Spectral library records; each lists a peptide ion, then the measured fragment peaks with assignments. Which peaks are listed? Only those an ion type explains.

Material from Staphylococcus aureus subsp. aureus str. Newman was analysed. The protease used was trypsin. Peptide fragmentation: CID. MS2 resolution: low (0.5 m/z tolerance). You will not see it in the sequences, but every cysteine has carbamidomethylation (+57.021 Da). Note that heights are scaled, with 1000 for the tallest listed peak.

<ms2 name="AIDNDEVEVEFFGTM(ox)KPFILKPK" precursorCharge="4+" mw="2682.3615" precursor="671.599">
<m_z>638.6 712.2 757.5 785.5 834.1 850.2 886.4 899.8 964.2 1114.6</m_z>
<intensity>265 163 41 121 1000 68 37 99 71 53</intensity>
<ion>"y11 2+" "y12 2+" "b7" "y13 2+" "y21 3+" "y14 2+" "b8" "y15 2+" "y16 2+" "b10"</ion>
</ms2>
ID confidence: 99%